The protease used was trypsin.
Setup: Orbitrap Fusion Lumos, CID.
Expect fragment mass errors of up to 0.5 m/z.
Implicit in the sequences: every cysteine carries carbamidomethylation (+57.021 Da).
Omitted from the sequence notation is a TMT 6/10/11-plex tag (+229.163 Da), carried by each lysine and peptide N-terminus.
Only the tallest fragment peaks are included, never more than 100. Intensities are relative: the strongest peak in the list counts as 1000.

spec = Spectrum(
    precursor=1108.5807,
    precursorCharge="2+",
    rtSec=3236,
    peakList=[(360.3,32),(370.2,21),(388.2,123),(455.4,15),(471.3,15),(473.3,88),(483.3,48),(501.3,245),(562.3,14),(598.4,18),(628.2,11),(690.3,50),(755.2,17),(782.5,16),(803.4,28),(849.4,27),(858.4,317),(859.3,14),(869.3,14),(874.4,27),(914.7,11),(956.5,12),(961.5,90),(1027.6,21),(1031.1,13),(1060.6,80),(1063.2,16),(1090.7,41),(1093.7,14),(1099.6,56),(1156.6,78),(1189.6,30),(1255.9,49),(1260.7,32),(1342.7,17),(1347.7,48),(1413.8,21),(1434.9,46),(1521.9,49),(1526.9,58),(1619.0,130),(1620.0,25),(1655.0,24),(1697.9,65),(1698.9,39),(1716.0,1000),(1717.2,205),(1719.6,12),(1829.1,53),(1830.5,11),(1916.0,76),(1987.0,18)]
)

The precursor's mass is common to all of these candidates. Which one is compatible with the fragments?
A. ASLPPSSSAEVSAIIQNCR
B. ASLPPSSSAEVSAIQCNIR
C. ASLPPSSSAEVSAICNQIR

Selected: B, ASLPPSSSAEVSAIQCNIR.

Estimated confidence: almost certain, 99%
Peak assignments:
562.3: y4
690.3: y5 +Q
803.4: y6 +I
874.4: y7 +A
961.5: y8 +S
1060.6: y9 +V
1189.6: y10 +E
1260.7: y11 +A
1347.7: y12 +S
1434.9: y13 +S
1521.9: y14 +S
1619.0: y15 +P
1716.0: y16 +P
858.4: y16++
1829.1: y17 +L
1916.0: y18 +S
388.2: b2 +AS
501.3: b3 +L
598.4: b4 +P
782.5: b6 +PS
1027.6: b9 +SSA
1156.6: b10 +E
1255.9: b11 +V
1342.7: b12 +S
1413.8: b13 +A
1526.9: b14 +I
1655.0: b15 +Q
1697.9: y16-H2O
370.2: b2-H2O
483.3: b3-H2O
360.3: a2
473.3: a3
1099.6: precursor-H2O++
1620.0: y15 isotope